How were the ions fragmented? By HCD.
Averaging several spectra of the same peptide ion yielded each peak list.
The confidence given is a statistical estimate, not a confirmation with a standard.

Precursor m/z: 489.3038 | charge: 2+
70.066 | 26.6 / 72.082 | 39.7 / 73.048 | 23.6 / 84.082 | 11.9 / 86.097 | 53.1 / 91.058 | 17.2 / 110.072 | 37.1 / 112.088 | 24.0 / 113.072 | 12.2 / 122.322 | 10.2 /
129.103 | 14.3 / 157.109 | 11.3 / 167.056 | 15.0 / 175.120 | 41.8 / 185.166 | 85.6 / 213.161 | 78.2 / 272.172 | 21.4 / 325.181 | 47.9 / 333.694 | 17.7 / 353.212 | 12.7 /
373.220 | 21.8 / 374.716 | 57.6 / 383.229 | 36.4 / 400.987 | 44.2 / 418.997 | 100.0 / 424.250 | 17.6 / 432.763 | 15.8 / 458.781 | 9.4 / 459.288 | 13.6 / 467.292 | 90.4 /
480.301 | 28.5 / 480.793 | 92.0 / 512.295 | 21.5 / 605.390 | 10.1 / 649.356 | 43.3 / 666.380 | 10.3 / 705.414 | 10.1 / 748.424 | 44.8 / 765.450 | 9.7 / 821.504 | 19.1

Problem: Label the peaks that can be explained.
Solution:
  175.120 y1+
  272.172 y2+
  373.220 y3+
  666.380 y5+
  333.694 y5++
  765.450 y6+
  383.229 y6++
  432.763 y7++
  213.161 b2+
  605.390 b5+
  157.109 y1-H2O+
  512.295 y4-NH3+
  649.356 y5-NH3+
  325.181 y5-NH3++
  748.424 y6-NH3+
  374.716 y6-NH3++
  424.250 y7-NH3++
  185.166 a2+
  480.301 parent-H2O++
  480.793 parent-NH3++
  70.066 Imm-P
  72.082 Imm-V
  86.097 Imm-L/I
  110.072 Imm-H
  112.088 Imm-R-NH3

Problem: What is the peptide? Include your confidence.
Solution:
* LVVHRTPR [99%]